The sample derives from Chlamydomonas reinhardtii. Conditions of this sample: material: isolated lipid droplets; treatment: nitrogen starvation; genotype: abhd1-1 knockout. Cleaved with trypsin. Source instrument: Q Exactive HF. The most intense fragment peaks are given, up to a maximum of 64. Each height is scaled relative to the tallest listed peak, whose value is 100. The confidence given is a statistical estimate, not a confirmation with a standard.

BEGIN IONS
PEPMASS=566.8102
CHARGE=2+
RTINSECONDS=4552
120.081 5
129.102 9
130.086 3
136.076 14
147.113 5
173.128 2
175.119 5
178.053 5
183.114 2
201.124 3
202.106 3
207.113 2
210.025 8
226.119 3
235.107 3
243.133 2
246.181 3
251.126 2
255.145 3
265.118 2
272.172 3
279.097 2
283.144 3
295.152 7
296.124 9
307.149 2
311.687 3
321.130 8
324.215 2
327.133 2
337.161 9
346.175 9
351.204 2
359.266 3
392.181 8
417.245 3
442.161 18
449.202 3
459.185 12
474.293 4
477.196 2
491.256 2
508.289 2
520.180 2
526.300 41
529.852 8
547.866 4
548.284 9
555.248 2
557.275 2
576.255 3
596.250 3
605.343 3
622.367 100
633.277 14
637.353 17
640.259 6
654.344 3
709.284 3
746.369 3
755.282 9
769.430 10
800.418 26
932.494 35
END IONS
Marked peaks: y6+ = 622.367; y8+ = 932.494; immonium Y = 136.076; y7+ = 769.430; b3-H2O+ = 346.175; y1+ = 175.119; immonium F = 120.081; y2+ = 272.172; b2+ = 201.124; y2-NH3+ = 255.145; y6-NH3+ = 605.343; y6++ = 311.687; a2+ = 173.128; b2-H2O+ = 183.114; y5-NH3+ = 508.289; internal-PGPV = 351.204
Peptide call: VTYFPGPVPR [very high, 99%]
Calculated mass: 1131.6077 Da; Error: -1.6 ppm; Protein match: Cytochrome P450 (CHLRE_17g731750v5, A0A2K3CR11); Position in protein: 576-585; Organism: Chlamydomonas reinhardtii; Residues whose order the peaks leave open: V1-T2, P5-V8